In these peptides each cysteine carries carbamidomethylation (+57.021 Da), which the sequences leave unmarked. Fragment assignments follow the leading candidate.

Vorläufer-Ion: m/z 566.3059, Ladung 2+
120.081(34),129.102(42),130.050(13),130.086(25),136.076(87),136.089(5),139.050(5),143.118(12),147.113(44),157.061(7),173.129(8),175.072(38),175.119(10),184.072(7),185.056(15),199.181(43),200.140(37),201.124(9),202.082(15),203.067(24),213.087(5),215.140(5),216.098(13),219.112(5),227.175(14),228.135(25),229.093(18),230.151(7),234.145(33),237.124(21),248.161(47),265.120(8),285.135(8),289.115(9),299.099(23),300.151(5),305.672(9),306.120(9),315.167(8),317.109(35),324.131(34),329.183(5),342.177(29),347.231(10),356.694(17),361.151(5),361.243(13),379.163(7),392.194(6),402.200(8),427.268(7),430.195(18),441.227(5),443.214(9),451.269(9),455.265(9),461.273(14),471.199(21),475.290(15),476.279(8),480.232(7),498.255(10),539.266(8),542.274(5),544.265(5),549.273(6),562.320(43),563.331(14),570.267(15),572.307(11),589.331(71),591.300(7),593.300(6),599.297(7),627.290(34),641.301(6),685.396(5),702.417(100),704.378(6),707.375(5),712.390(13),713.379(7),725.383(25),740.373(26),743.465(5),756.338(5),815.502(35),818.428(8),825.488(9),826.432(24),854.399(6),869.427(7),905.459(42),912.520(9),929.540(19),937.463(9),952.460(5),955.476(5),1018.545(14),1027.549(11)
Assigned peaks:
  147.113 y(1) +K
  248.161 y(2) +T
  361.243 y(3) +I
  475.290 y(4) +N
  589.331 y(5) +N
  702.417 y(6) +L
  815.502 y(7) +L
  929.540 y(8) +N
  203.067 b(2) +DS
  317.109 b(3) +N
  430.195 b(4) +L
  129.102 y(1)-H2O
  130.086 y(1)-NH3
  230.151 y(2)-H2O
  572.307 y(5)-NH3
  685.396 y(6)-NH3
  912.520 y(8)-NH3
  185.056 b(2)-H2O
  299.099 b(3)-H2O
  175.072 a(2)
  289.115 a(3)
  402.200 a(4)
  315.167 SNL internal
  329.183 NIT internal
  342.177 LNN internal
  455.265 NLLN internal
Peptide call: DSNLLNNITK
Confidence: almost certain, 99%
Modifications: none
Calculated mass: 1130.5932 Da
Bonds covered: 8 of 9
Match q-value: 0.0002
Observed mass: 1130.597 Da
Stretches of unproven order: D1-S2
Further peaks fit a co-eluting peptide: GEHFVGLETYTNISK [z=3] - y(2) 234.145, b(3) 324.131, y(3) 347.231, y(4) 461.273, b(4) 471.199, y(5) 562.320, b(5) 570.267, b(6) 627.290, y(6) 725.383, b(7) 740.373, y(7) 826.432, y(8) 955.476

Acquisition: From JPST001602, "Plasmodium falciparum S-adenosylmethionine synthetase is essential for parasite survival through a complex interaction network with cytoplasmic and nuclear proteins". Proteolysis: trypsin. Fragmented by HCD.